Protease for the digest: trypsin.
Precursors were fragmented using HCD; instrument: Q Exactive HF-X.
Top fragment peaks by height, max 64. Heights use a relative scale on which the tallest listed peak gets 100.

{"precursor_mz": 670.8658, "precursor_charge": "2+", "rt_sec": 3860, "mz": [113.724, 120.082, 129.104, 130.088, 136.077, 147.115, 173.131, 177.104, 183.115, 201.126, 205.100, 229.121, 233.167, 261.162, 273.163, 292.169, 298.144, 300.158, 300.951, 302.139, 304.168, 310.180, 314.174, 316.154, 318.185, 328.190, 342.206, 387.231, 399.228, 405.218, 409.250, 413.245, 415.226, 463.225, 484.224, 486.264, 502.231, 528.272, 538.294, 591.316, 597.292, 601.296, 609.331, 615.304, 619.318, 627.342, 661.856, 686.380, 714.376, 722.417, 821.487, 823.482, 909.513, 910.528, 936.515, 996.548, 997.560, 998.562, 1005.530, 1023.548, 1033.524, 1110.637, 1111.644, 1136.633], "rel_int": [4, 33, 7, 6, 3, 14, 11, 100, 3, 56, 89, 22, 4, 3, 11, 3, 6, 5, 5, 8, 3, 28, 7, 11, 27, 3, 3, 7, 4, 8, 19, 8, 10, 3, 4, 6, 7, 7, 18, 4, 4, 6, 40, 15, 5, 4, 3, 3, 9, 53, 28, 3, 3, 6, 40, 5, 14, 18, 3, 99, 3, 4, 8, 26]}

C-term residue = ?
Lysine (K).

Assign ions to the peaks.
y1 +K 147.115
y2 +Y 310.180
y3 +V 409.250
y4 +E 538.294
y5 +A 609.331
y6 +I 722.417
y7 +V 821.487
y8 +D 936.515
y9 +S 1023.548
y10 +L 1136.633
b2 +GF 205.100
b3 +L 318.185
b4 +S 405.218
b6 +DV 619.318
y1-H2O 129.104
y1-NH3 130.088
y2-H2O 292.169
y5-H2O 591.316
y9-H2O 1005.530
b5-H2O 502.231
a2 177.104
precursor-H2O(2+) 661.856
int. LS-CO 173.131
int. LS-H2O 183.115
int. LS 201.126
int. EV 229.121
int. FL-CO 233.167
int. FL 261.162
int. LSD-H2O 298.144
int. AEV 300.158
int. SDV 302.139
int. IAE 314.174
int. LSD 316.154
int. DVI 328.190
int. DVIA 399.228
int. VIAE 413.245
int. LSDV 415.226
int. FLSD 463.225
imm(F) 120.082
imm(Y) 136.077

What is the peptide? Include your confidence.
GFLSDVIAEVYK
Confidence in the match: almost certain, 99%

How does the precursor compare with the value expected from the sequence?
Expected m/z 670.8585; deviation +10.9 ppm.

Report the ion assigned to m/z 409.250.
Identity of m/z 409.250: y3 - the last 3 residues (VYK), charge 1+.